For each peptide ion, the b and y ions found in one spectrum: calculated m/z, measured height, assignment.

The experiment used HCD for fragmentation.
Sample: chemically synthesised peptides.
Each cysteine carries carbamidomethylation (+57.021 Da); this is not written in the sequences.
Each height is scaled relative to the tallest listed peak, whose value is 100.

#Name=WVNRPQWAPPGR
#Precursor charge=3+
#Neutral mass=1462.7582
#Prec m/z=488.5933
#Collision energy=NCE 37
Peak m/z, Height (%), Annotation
639.347, 100, y11++
589.812, 68, y10++
426.246, 61, y4
908.474, 27, y8
175.119, 21, y1
497.283, 20, y5
329.193, 19, y3
683.362, 13, y6
781.410, 9, b6
213.627, 6, y4++
532.791, 5, y9++
454.741, 4, y8++
811.421, 3, y7
286.155, 3, b2
556.299, 2, b4
391.209, 2, b6++
645.331, 2, b11++
232.140, 2, y2
967.490, 1, b7
653.352, 1, b5
484.248, 1, b7++
519.767, 1, b8++
1038.527, 1, b8
327.180, 1, b5++
165.100, 1, y3++

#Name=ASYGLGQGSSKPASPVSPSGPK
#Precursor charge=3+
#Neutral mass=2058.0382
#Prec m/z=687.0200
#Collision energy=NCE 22
Peak m/z, Height (%), Annotation
784.407, 100, y17++
691.867, 44, y15++
869.460, 44, y19++
512.277, 29, y11++
768.425, 23, y8
492.245, 23, b5
384.716, 22, y8++
663.357, 18, y14++
840.949, 17, y18++
755.897, 17, y16++
379.161, 15, b4
950.992, 13, y20++
1023.547, 11, y11
677.325, 9, b7
646.318, 9, b14++
855.457, 9, y9
159.076, 8, b2
428.232, 8, y9++
1036.506, 6, b11
518.757, 6, b11++
602.801, 5, b13++
619.841, 5, y13++
549.267, 4, b6
572.304, 4, y6
576.325, 4, y12++
567.283, 4, b12++
671.372, 3, y7
322.140, 3, b3
1291.628, 3, b14
734.347, 3, b8
485.272, 2, y5
926.494, 2, y10
994.508, 2, y21++
821.379, 2, b9
908.411, 2, b10
744.378, 2, b16++
1204.596, 1, b13
244.166, 1, y2
301.187, 1, y3
147.113, 1, y1

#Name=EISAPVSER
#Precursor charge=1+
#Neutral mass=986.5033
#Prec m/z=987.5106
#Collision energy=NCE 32
Peak m/z, Height (%), Annotation
175.119, 100, y1
858.468, 63, y8
587.315, 29, y5
745.384, 13, y7
658.352, 11, y6
330.166, 10, b3
243.134, 9, b2